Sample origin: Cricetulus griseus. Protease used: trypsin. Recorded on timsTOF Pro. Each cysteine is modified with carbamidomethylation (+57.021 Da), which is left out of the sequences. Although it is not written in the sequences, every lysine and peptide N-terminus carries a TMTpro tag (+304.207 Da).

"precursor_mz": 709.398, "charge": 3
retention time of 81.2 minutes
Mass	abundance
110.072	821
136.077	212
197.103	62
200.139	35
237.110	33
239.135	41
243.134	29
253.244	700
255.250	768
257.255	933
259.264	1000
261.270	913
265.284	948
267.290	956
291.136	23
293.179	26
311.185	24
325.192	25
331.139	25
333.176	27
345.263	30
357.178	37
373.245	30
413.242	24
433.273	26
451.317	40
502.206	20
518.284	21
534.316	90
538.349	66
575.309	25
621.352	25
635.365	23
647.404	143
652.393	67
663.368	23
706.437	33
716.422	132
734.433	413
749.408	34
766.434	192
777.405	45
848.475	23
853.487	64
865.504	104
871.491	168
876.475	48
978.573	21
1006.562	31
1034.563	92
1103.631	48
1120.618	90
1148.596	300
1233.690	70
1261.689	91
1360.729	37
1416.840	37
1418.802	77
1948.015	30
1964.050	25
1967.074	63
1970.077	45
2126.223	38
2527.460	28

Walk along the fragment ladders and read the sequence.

Neutral mass 2125.172 Da (precursor m/z 709.398, 3+).

With water plus a proton (19.018) as the starting point, the y ladder from the C-terminus reads:
y1 451.317: +432.299 = K(+304.21)
y2 538.349: +87.032 = S
y3 652.393: +114.044 = N
y4 766.434: +114.041 = N
y5 865.504: +99.070 = V
y6 978.573: +113.069 = L/I
From the final y ion to the whole peptide (MH+): 1147.61 = residues not identified by this step

b ladder from the N-terminus, baseline proton = 1.007:
b? 433.273: +432.266 = a gap that fits Q, or A + G, after taking off the terminal +304.21 (order open)
b? 534.316: +101.043 = T
b? 647.404: +113.088 = L/I
b? 734.433: +87.029 = S
b? 871.491: +137.058 = H
b? 1034.563: +163.072 = Y
b? 1148.596: +114.033 = N
b? 1261.689: +113.093 = L/I

These singly charged ions give only part of the sequence: [432.266 Da]TLSHYNLVNNSK. L is written for L/I.

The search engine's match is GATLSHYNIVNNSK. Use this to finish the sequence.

- (tmtpro)-GA: calculated 432.266, observed 432.266
Whole peptide: calculated 2125.178 Da, measured 2125.172.

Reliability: 0.99
Peaks accounted for: imm. H (110.072), imm. Y (136.077), b2+ (433.273), y1+ (451.317), b3+ (534.316), y2+ (538.349), y3-NH3+ (635.365), b4+ (647.404), y3+ (652.393), a5+ (706.437), b5-H2O+ (716.422), b5+ (734.433), y4-NH3+ (749.408), y4+ (766.434), y5-NH3+ (848.475), b6-H2O+ (853.487), y5+ (865.504), b6+ (871.491), y6+ (978.573), a7+ (1006.562), b7+ (1034.563), b8+ (1148.596), a9+ (1233.690), b9+ (1261.689), b10+ (1360.729)